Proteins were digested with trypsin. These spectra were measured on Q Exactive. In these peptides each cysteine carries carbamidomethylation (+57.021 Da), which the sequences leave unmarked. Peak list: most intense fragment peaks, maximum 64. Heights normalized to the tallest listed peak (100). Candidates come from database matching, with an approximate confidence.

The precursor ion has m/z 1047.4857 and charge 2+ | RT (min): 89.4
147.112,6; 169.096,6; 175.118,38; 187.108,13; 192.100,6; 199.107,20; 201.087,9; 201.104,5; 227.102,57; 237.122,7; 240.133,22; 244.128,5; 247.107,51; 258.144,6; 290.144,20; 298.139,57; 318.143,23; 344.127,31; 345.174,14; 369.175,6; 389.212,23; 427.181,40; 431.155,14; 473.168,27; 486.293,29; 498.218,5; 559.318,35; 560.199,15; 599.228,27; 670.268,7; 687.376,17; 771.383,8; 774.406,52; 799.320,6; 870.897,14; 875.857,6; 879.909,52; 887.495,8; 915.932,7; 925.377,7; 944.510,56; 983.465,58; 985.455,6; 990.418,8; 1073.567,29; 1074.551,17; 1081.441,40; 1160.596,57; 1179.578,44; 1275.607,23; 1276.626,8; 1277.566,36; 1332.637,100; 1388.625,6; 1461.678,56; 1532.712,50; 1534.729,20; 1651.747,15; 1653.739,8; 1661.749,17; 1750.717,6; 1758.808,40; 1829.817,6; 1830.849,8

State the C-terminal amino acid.
That is arginine (R).

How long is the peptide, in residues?
20 amino acid residues.

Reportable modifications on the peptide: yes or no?
Yes, this peptide carries deamidation on Q5.

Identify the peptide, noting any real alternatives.
YTAPQ(+0.98)AEGDSEGLSQGLVDR - 99%

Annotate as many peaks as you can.
- y13, 1332.637
- y11, 1160.596
- internal APQ(+0.98), 298.139
- internal PQ(+0.98), 227.102
- y9, 944.510
- y14, 1461.678
- y7, 774.406
- y17^2, 879.909
- b2-18, 247.107
- y15, 1532.712
- y17, 1758.808
- internal PQ(+0.98)AE, 427.181
- y1, 175.118
- y5, 559.318
- y10, 1073.567
- internal PQ(+0.98)AEGD, 599.228
- b3-18, 318.143
- y3, 389.212
- y12, 1275.607
- internal GLS-18, 240.133
- internal PQ(+0.98)-28, 199.107
- y2, 290.144
- y16, 1661.749
- y6, 687.376
- y17-18^2, 870.897
- internal Q(+0.98)A, 201.087
- y8, 887.495
- a2, 237.122
- internal AP, 169.096
- internal GLS, 258.144
- internal APQ(+0.98)A, 369.175